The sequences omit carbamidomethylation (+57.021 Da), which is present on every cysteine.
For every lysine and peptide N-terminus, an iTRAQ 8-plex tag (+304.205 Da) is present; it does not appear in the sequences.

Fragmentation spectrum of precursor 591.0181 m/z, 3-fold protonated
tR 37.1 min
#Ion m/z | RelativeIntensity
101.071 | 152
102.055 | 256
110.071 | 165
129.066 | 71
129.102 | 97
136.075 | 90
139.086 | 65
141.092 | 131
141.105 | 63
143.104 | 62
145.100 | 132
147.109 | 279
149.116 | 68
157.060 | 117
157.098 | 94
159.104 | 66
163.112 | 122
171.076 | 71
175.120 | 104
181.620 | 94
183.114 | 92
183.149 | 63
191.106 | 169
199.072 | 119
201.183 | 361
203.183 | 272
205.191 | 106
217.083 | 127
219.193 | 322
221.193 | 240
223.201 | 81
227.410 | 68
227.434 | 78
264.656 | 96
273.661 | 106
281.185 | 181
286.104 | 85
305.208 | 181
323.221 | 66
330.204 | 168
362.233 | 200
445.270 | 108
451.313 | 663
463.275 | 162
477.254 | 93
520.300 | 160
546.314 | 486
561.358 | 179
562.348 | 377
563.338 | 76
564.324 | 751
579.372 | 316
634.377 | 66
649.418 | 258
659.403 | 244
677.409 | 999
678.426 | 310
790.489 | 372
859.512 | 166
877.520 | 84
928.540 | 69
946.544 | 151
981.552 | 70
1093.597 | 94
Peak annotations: {"Q immonium": 101.07, "E immonium": 102.06, "tag ion": 305.21, "b1": 362.23, "b2-H2O": 445.27, "y1": 451.31, "b2": 463.28, "b3-H2O": 546.31, "y2-H2O": 561.36, "y2-NH3": 562.35, "b3": 564.32, "y2": 579.37, "b4-H2O": 659.40, "b4": 677.41, "y3": 678.43, "b5": 790.49, "b6-H2O": 859.51, "b6": 877.52, "b7-H2O": 946.54, "y6": 981.55, "b8": 1093.60}
Matches:
- GTTLLSSEVQK: 99%
Mods: only the fixed ones | Precursor mass error: -1.3 ppm | Share of listed intensity explained: 54% | Backbone bonds with an ion: 9 of 10 | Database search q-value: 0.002

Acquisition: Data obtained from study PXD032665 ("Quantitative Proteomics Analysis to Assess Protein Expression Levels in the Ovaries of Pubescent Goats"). Sample from Capra hircus. The sample: strain: Anhui white goat; material: ovary; itraq mix: prepubertal and pubertal ovaries. Digestion protease: trypsin. The mass spectrometer was Q Exactive HF.